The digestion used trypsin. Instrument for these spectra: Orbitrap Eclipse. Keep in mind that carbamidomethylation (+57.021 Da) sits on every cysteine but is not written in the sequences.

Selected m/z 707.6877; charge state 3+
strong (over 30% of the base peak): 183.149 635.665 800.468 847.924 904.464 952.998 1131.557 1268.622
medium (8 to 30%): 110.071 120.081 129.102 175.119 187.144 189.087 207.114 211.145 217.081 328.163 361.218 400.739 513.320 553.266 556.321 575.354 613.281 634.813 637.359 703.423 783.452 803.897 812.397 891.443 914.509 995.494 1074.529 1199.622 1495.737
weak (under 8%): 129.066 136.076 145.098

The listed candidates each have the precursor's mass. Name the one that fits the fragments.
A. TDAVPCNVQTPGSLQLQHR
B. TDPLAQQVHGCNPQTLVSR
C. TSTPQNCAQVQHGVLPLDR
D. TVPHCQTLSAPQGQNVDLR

B, i.e. TDPLAQQVHGCNPQTLVSR. The matched b and y ions number 3 for A, 17 for B, 3 for C and 1 for D.

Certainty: 99%
Ion assignments:
y1 175.119
y3 361.218
y5 575.354
y6 703.423
y7 800.468
y7^2 400.739
y8 914.509
y9 1074.529
y10 1131.557
y11 1268.622
y11^2 634.813
y13 1495.737
y14^2 812.397
y15^2 847.924
y16^2 904.464
y17^2 952.998
y17^3 635.665
b2 217.081
y14-17^2 803.897
a2 189.087
int(PL-28) 183.149
int(PL) 211.145
int(AQQ) 328.163
immonium H 110.071